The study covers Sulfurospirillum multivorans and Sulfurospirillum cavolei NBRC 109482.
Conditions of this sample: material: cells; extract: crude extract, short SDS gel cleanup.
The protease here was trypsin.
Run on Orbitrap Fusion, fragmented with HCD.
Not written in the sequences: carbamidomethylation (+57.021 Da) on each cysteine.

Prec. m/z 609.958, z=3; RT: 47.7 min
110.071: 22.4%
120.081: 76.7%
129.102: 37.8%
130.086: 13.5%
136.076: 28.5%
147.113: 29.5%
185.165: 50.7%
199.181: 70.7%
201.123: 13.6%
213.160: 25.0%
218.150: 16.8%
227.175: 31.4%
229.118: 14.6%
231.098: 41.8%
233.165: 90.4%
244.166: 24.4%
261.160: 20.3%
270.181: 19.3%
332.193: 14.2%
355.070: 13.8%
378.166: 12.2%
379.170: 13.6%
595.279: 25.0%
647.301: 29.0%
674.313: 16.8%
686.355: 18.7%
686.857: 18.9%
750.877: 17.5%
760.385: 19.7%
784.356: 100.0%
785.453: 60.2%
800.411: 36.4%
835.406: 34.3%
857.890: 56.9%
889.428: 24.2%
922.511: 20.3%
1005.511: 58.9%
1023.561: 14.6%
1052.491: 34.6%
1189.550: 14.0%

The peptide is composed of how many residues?
Residue count: 16.

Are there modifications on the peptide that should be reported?
None to report.

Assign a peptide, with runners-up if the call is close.
IFGYGTHYEIGEENAK
Posterior probability: 0.99
Competing matches: none found

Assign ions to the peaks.
147.113	y1 +K
218.150	y2 +A
332.193	y3 +N
647.301	y6 +GEE
760.385	y7 +I
889.428	y8 +E
1052.491	y9 +Y
1189.550	y10 +H
595.279	y10 2+
674.313	y12 2+ +GT
784.356	y14 2+ +GY
857.890	y15 2+ +F
261.160	b2 +IF
129.102	y1-H2O
130.086	y1-NH3
201.123	y2-NH3
233.165	a2
110.071	H immonium
120.081	F immonium
136.076	Y immonium

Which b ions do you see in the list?
b2.

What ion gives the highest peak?
m/z 784.356 is identified as y14 2+, representing the last 14 residues (GYGTHYEIGEENAK), charge 2+.